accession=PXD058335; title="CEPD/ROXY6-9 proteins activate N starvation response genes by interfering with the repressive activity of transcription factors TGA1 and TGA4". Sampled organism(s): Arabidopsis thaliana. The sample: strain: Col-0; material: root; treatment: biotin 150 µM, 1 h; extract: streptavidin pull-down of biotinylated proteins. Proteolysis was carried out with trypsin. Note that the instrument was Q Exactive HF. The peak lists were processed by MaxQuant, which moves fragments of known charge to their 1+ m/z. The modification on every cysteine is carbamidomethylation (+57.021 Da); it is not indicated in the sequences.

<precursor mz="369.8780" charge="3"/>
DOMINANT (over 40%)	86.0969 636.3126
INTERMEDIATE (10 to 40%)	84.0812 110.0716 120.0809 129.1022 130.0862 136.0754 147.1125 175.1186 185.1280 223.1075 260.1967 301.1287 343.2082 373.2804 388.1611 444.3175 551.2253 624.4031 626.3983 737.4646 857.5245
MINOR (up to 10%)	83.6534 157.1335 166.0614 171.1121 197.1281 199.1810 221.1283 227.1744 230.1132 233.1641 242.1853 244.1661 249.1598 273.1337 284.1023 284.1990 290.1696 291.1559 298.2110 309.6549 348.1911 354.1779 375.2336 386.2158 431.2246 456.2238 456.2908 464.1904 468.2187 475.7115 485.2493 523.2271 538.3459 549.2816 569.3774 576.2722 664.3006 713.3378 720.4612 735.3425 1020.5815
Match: SYHYIALLK (near certain)
Precursor error: -0.2 ppm
Explained intensity: 72%
Backbone bonds with an ion: 8 of 8
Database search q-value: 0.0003
Residues whose order the peaks leave open: none
Identified fragments: [(84.0812, "immonium K-NH3"), (86.0969, "immonium L/I"), (110.0716, "immonium H"), (129.1022, "y(1)-H2O"), (130.0862, "y(1)-NH3"), (136.0754, "immonium Y"), (147.1125, "y(1)"), (157.1335, "internal IA-CO"), (185.1280, "internal IA"), (199.1810, "internal LL-CO"), (223.1075, "a(2)"), (227.1744, "internal LL"), (242.1853, "y(2)-H2O"), (260.1967, "y(2)"), (273.1337, "internal YH-CO"), (298.2110, "internal IAL"), (301.1287, "internal YH"), (348.1911, "internal YIA"), (373.2804, "y(3)"), (388.1611, "b(3)"), (444.3175, "y(4)"), (464.1904, "internal YHY"), (485.2493, "internal HYIA"), (523.2271, "a(4)"), (551.2253, "b(4)"), (636.3126, "a(5)"), (664.3006, "b(5)"), (720.4612, "y(6)"), (735.3425, "b(6)"), (857.5245, "y(7)"), (1020.5815, "y(8)")]